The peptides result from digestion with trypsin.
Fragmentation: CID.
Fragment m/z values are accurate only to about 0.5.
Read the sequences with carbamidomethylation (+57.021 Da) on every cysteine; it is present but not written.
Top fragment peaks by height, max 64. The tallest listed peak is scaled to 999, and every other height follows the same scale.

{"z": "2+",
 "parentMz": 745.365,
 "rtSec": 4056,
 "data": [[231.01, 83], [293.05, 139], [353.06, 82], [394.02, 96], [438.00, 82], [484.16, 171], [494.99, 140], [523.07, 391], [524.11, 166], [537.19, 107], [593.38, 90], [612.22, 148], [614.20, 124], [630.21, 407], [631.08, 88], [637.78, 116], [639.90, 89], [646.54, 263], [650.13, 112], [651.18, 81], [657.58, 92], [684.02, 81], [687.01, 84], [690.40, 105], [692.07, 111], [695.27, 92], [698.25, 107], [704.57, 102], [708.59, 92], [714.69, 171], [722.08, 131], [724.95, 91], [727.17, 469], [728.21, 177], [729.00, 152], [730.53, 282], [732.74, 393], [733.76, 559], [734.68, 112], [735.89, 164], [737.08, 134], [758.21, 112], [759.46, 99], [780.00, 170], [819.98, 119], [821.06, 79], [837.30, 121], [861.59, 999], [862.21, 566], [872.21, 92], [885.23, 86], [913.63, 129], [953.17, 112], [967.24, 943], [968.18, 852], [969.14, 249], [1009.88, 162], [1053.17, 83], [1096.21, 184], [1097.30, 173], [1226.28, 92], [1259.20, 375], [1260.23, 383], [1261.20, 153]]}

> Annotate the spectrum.
438.00 (y3), 537.19 (y4), 684.02 (y5), 967.24 (y7), 484.16 (y7^2+), 1096.21 (y8), 1259.20 (y9), 630.21 (y9^2+), 231.01 (b2), 394.02 (b3), 523.07 (b4), 953.17 (b7), 494.99 (a4), 524.11 (b4 13C)

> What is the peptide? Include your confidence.
VMYEPWFVQYK
Estimated confidence: 95%
Could also be: none close

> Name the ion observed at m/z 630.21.
For m/z 630.21, the assignment is y9^2+: the last 9 residues (YEPWFVQYK), charge 2+.